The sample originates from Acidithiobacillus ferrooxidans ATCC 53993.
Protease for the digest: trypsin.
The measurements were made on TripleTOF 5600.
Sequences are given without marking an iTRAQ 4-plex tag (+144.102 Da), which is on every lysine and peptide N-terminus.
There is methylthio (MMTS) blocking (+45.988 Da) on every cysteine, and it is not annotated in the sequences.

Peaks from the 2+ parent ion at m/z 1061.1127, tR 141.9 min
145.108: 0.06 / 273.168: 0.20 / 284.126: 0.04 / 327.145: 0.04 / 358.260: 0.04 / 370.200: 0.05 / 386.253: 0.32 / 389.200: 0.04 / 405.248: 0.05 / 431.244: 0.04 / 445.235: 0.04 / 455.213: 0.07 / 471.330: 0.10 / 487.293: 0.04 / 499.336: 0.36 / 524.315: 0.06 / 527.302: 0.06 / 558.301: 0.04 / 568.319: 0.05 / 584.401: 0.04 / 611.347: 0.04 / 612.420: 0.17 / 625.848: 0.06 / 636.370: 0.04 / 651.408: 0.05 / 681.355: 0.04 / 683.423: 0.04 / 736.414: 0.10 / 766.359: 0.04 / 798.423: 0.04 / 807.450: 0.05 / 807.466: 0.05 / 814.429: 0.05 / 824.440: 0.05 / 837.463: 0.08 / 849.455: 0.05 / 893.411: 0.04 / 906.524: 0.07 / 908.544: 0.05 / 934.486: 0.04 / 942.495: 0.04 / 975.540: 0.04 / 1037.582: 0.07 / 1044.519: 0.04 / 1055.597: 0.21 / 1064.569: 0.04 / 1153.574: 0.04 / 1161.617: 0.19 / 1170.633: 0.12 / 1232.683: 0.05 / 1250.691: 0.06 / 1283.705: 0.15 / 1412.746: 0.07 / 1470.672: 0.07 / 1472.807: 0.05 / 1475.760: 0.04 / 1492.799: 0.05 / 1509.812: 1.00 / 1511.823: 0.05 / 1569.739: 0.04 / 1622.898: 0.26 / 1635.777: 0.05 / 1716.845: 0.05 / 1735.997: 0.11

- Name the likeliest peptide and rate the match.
  QILLPEIDIAGQQALAAGR
Confidence: 99%

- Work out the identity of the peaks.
  145.108  cleaved tag
273.168  b1
358.260  a2
386.253  b2
455.213  int(PEID)
487.293  y5
499.336  b3
612.420  b4
942.495  y10
1055.597  y11
1153.574  y12-NH3
1170.633  y12
1283.705  y13
1412.746  y14
1492.799  y15-NH3
1509.812  y15
1622.898  y16
1735.997  y17